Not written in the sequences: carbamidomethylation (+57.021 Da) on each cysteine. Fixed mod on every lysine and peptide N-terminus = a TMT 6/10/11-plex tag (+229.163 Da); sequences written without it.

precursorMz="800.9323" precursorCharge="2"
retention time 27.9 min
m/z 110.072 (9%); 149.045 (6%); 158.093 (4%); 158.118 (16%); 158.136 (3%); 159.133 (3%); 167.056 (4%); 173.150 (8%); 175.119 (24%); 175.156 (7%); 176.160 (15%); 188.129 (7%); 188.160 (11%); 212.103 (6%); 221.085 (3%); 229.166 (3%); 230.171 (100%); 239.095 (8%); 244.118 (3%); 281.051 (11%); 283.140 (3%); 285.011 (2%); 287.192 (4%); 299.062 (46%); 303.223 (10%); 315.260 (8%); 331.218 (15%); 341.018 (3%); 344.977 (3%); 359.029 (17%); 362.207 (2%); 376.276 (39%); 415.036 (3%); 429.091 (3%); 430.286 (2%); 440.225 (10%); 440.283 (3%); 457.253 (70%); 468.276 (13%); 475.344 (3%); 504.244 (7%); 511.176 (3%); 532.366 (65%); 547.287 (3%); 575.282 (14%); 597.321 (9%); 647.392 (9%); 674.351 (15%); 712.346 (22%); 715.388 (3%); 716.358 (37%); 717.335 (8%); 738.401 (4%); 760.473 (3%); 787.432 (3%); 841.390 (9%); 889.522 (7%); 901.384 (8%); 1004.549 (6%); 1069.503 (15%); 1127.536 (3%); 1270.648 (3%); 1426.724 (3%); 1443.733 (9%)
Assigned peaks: 376.276: y1; 475.344: y2; 532.366: y3; 647.392: y4; 760.473: y5; 889.522: y6; 1004.549: y7; 1270.648: y9; 331.218: b1; 468.276: b2; 597.321: b3; 712.346: b4; 841.390: b5; 1069.503: b7; 303.223: a1; 440.283: a2; 511.176: int HEDE; 110.072: H immonium; 230.171: tag ion
Assignment: THEDELDGVK (near certain)
Elemental formula: C63[13C]8H115N15[15N]2O24
Calculated monoisotopic mass: 1599.8510 Da
Mass error: -0.6 ppm
Intensity explained: 44%
Backbone bonds with an ion: 9 of 9
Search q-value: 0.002
From protein: Cell cycle progression protein 1 (Ccpg1, Q640L3)
Position in protein: 249-258
Protein's organism: Mus musculus
Observed mass: 1599.850 Da

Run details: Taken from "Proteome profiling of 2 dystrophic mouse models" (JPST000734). Sample from Mus musculus. Conditions of this sample: strain: C57BL/6 background; material: tibialis anterior muscle; health: mixed: healthy and Duchenne muscular dystrophy models; time: 16 weeks of age; multiplexed genotypes: wild type, mdx, mdx52 (3 mice each); fraction: IEF fraction 36. Enzymatic digestion was performed using trypsin. The instrument in this experiment was Q Exactive; ions were fragmented by HCD.